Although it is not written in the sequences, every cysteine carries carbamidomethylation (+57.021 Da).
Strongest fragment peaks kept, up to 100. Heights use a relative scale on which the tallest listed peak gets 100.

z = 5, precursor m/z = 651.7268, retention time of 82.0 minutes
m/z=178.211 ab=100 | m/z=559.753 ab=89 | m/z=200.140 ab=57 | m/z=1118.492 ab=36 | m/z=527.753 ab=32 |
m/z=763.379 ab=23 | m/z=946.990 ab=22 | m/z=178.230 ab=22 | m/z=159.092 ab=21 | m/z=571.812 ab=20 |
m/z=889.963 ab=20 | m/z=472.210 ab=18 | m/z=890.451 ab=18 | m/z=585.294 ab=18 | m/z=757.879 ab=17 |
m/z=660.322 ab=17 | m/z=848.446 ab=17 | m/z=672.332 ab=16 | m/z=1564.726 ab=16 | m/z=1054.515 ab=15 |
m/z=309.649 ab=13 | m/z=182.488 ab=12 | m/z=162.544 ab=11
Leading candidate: NIGSNRPLSPHITIYSWSLPM[Oxidation]AMSICHR
Confidence: uncertain
Other possibilities: NIGSNRPLSPHITIYSWSLPMAM[Oxidation]SICHR, outside chance
Precursor neutral mass: 3253.598 Da
Annotated peaks for the leading candidate:
| m/z | ion |
|---|---|
| 159.09 | Imm-W |
| 200.14 | a2 |
| 472.21 | y3 |
| 527.75 | y9-CH4SO++ |
| 559.75 | y9++ |
| 585.29 | y4 |
| 672.33 | y5 |
| 1118.49 | y9 |

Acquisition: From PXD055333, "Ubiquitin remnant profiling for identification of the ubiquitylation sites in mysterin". The sample is from Homo sapiens. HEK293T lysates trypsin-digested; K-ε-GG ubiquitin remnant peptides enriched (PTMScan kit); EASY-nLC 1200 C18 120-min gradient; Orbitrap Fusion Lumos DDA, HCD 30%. Conditions of this sample: strain: HEK293T; material: cells; extract: K-ε-GG ubiquitin remnant peptide enrichment. Digestion protease: trypsin. The instrument was Orbitrap Fusion Lumos, and the fragmentation method was HCD.